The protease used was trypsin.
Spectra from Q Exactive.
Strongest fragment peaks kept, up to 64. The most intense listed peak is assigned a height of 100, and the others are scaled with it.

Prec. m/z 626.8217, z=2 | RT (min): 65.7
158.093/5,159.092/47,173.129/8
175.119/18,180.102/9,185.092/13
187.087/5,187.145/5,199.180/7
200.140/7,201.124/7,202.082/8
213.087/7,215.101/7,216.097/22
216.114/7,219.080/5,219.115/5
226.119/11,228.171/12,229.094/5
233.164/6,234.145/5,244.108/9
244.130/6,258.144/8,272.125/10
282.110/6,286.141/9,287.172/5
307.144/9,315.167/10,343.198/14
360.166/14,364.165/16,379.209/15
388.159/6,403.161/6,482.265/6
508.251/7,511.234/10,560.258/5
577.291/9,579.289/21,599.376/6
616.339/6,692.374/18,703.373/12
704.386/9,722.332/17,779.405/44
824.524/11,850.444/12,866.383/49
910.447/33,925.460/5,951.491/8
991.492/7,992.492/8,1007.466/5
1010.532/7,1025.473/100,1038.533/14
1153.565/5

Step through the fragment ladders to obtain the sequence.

The neutral mass is 1251.629 Da for the 2+ precursor at m/z 626.8217.

y ions, from the C-terminus, starting at water plus a proton (19.018):
y1 175.119: +156.101 = R
y3 379.209: +204.090 = a mass that would fit F + G
y4 508.251: +129.042 = E
y5 579.289: +71.038 = A
y6 692.374: +113.085 = L/I
y7 779.405: +87.031 = S
y8 910.447: +131.042 = M
y9 1025.473: +115.026 = D
y10 1153.565: +128.092 = K
The last y ion falls 99.07 short of MH+, which corresponds to V

In the b series, reading runs from the N-terminus and begins at a proton (1.007):
b2 228.171: +227.164 = a mass that would fit K + V
b3 343.198: +115.027 = D

Together the steps give VKDMSLAE[204.090]R, with each open stretch written as its mass. Read L as L or I.

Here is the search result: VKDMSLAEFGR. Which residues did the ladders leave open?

Gap 204.090 -> FG (204.090)
Total: 1251.628 Da calculated, 1251.629 Da from the precursor.

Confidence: 0.99
Fragment matches:
175.12 y1
379.21 y3
508.25 y4
579.29 y5
692.37 y6
779.41 y7
910.45 y8
1025.47 y9
1153.57 y10
577.29 y10 2+
228.17 b2
343.20 b3
158.09 y1-NH3
1007.47 y9-H2O